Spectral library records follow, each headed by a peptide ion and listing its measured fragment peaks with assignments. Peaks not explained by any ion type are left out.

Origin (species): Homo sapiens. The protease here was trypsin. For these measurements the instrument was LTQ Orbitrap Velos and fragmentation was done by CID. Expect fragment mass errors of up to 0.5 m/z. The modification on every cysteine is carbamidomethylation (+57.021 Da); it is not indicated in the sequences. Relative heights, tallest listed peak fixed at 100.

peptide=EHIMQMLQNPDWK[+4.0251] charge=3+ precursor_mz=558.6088
337.3 29 y2
380.2 6 b3
385.7 14 b6(2+)
396.4 9 y6(2+)
442.3 47 b7(2+)
453.0 12 y7(2+)
511.2 9 b4
621.3 16 b5-H2O
639.2 44 b5
640.3 14 b5+i
646.3 6 y5-NH3
663.3 74 y5
664.2 41 y5+i
669.5 12 b11(2+)
770.3 100 b6
771.3 36 b6+i
791.4 95 y6
792.4 45 y6+i
883.4 23 b7
884.3 9 b7+i
904.5 9 y7
905.4 6 y7+i
ID confidence: near certain, 99%

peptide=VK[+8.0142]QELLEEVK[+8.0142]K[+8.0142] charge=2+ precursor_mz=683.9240
325.0 12 y5(2+)
364.3 4 b3
390.3 3 y3
429.0 66 y7-H2O(2+)
493.3 4 b4
519.2 6 y4
557.6 13 y9-H2O(2+)
588.2 3 b5-H2O
606.3 5 b5
631.3 100 y5-NH3
634.4 19 y10(2+)
648.4 20 y5
649.4 6 y5+i
719.5 3 b6
761.4 12 y6
762.5 6 y6+i
848.5 3 b7
874.5 13 y7
875.6 5 y7+i
977.5 7 b8
978.4 5 b8+i
1003.5 17 y8
1004.5 11 y8+i
1076.6 10 b9
1114.6 12 y9-NH3
1115.6 7 y9-NH3+i
1131.5 26 y9
1132.4 13 y9+i
1212.7 4 b10
ID confidence: near certain, 99%